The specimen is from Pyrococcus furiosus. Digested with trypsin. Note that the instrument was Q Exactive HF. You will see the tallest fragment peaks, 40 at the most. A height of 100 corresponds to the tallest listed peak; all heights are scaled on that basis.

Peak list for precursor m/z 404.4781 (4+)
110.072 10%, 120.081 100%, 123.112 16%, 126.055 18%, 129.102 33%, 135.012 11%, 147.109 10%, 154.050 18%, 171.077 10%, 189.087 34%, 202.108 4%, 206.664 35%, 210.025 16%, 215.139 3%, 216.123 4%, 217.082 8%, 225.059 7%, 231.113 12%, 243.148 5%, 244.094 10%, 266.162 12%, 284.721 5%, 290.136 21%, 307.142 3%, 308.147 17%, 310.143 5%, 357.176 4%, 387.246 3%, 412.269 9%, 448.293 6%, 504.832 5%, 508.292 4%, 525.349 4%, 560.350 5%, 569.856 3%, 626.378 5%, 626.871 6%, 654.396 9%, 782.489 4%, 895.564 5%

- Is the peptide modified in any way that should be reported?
  No, none to report.

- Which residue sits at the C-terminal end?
  Lysine (K)

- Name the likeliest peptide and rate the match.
    SEFNEIIKEIHKK (0.99)

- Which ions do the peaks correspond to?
  - imm. H, 110.07
- imm. F, 120.08
- y(1)-H2O, 129.10
- a(2), 189.09
- b(2), 217.08
- int. NE, 244.09
- int. HK, 266.16
- int. NEI, 357.18
- y(3), 412.27
- y(7)++, 448.29
- y(8)++, 504.83
- y(4), 525.35
- y(9)-H2O++, 560.35
- y(10)++, 626.38
- y(5), 654.40
- y(6), 782.49
- y(7), 895.56

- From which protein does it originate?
  DNA-directed RNA polymerase subunit Rpo1N (rpoA1, A0A5C0XPL7), residues 128 to 140; number of other genes with the same peptide: 1.

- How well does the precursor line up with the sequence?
  The calculated value is m/z 404.4767, and the resulting error is +3.5 ppm.

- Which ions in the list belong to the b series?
  b2.